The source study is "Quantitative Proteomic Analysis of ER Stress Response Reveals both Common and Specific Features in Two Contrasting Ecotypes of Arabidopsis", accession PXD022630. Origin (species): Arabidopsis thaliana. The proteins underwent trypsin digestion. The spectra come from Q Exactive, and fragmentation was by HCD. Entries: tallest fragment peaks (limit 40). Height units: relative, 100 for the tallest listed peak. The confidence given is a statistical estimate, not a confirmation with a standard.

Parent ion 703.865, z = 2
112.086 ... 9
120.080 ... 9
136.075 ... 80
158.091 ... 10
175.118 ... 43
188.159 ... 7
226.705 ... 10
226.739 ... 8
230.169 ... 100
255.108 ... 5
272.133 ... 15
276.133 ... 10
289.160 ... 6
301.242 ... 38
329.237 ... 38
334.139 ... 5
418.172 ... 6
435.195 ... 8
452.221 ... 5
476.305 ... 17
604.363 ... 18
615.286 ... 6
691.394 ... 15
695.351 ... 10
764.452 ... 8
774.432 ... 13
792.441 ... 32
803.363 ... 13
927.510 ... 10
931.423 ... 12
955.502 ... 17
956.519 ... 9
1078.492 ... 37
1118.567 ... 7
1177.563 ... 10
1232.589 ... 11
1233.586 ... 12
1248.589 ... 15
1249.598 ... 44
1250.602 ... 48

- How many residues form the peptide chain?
  Residues: 9.

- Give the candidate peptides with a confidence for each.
  [TMT6plex]-VFQSTYYNR
Probability correct: 0.99
Runners-up: n/a

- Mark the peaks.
  intact tag 230.169 | Y immonium 136.075 | y1 175.118 | a1 301.242 | b1 329.237 | y8 1078.492 | b5 792.441 | b3 604.363 | b2 476.305 | b6 955.502 | y2-NH3 272.133 | b4 691.394 | y6 803.363 | b5-H2O 774.432 | y7 931.423 | a6 927.510 | internal-FQ 276.133 | y1-NH3 158.091 | prec-NH3(2+) 695.351 | R-NH3 immonium 112.086 | b6 13C 956.519 | F immonium 120.080 | y3-NH3 435.195 | a5 764.452 | b7 1118.567 | y4 615.286 | y2 289.160 | y3 452.221

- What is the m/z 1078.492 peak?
  m/z 1078.492 is labelled y8, which refers to the last 8 residues (FQSTYYNR), charge 1+.

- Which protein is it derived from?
  Probable aquaporin PIP2-6 (PIP2-6, Q9ZV07), residues 144 to 152 (shared; other genes: 2).

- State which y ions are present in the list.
  y1, y2, y3, y4, y6, y7 and y8.

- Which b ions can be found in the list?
  b1, b2, b3, b4, b5, b6 and b7.